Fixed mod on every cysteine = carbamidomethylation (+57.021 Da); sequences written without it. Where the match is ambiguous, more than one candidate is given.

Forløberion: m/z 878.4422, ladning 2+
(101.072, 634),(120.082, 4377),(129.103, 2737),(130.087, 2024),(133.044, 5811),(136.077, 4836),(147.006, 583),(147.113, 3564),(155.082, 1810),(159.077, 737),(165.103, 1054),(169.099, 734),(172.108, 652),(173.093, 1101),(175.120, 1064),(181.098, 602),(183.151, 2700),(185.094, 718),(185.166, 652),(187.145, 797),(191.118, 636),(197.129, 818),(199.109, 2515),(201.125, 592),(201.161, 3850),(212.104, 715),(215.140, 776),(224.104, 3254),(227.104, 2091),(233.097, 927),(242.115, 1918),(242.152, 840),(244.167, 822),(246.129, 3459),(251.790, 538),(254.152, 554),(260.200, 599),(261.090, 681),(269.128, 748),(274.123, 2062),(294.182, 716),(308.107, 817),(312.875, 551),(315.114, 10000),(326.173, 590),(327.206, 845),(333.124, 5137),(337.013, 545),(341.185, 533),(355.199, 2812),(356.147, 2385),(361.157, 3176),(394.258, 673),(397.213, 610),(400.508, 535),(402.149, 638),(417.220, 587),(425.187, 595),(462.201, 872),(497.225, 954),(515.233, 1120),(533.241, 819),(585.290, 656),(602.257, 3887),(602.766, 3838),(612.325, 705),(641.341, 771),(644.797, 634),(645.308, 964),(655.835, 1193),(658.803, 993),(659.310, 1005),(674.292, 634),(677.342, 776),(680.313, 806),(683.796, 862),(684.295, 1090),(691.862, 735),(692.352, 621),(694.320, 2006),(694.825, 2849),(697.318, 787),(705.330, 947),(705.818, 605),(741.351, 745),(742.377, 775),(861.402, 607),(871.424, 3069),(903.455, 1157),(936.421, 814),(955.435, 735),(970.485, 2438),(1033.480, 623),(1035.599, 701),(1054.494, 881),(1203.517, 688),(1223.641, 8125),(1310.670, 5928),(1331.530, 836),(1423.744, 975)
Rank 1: ATCISPGVVETQ(+0.98)FAFK, 99%
Mods: deamidation on Q12; Calculated monoisotopic mass: 1754.8549 Da; Protein match: Dehydrogenase/reductase SDR family member 11 (DHRS11, Q6UWP2); Location: 193-208
Fragment ions: [(147.113, "y1"), (294.182, "y2"), (641.341, "y5"), (742.377, "y6"), (871.424, "y7"), (970.485, "y8"), (1223.641, "y11"), (612.325, "y11++"), (1310.670, "y12"), (655.835, "y12++"), (1423.744, "y13"), (173.093, "b2"), (333.124, "b3"), (533.241, "b5"), (129.103, "y1-H2O"), (130.087, "y1-NH3"), (155.082, "b2-H2O"), (315.114, "b3-H2O"), (515.233, "b5-H2O"), (224.104, "internal SPG-H2O"), (242.115, "internal SPG"), (254.152, "internal PGV"), (341.185, "internal SPGV"), (355.199, "internal ISPG"), (361.157, "internal CIS"), (462.201, "internal TCIS"), (120.082, "imm. F"), (133.044, "imm. C(cam)")]

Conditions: Sample: Homo sapiens. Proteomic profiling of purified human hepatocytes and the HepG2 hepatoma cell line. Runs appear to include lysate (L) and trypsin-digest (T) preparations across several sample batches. Sample conditions: method: Q Exactive, LC-MS/MS. The digest was prepared with trypsin. Fragmentation by HCD.